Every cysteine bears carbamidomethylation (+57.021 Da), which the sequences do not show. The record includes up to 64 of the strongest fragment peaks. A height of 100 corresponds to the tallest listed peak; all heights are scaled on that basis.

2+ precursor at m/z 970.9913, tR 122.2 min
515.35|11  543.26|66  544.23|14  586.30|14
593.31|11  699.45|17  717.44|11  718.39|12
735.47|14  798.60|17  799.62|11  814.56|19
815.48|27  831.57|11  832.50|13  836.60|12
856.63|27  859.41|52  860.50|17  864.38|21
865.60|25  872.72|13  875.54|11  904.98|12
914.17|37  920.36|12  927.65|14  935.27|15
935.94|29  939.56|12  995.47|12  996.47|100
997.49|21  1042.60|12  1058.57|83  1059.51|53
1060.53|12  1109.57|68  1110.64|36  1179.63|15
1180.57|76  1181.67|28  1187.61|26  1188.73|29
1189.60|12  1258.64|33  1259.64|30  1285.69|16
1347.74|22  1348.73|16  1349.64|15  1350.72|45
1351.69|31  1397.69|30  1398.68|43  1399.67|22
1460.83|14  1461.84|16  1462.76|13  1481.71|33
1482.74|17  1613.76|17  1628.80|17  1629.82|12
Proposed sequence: NPTFMGLALHCIASVGSR(+10), probability 0.99
Precursor mass error: +2.3 ppm; Matched intensity: 42%; Cleavages seen: 12 of 17; Precursor neutral mass: 1939.968 Da
Marked peaks:
- 996.47: y9
- 1180.57: y11
- 1109.57: y10
- 859.41: y8
- 1350.72: y13
- 914.17: y17++
- 1110.64: y10 M+1
- 1481.71: y14
- 1351.69: y13 M+1
- 1181.67: y11 M+1
- 865.60: y16++
- 997.49: y9 M+1
- 1628.80: y15
- 1482.74: y14 M+1
- 699.45: y7
- 860.50: y8 M+1
- 586.30: y6
- 832.50: b8
- 1629.82: y15 M+1
- 515.35: y5

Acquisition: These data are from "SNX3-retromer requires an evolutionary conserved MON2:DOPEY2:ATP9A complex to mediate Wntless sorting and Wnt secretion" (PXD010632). The sample comes from Homo sapiens. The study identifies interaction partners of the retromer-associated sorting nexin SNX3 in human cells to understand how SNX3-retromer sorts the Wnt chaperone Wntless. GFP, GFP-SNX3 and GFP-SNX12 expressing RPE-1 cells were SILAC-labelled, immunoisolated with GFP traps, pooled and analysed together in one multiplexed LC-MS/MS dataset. Sample details: strain: RPE-1; material: cell lysate; extract: GFP nanotrap immunoprecipitation; silac channels: GFP (light), GFP-SNX3 (medium), GFP-SNX12 (heavy). The peptides result from digestion with trypsin. Acquisition: CID on LTQ Orbitrap Velos. Fragment tolerance: 0.5 m/z.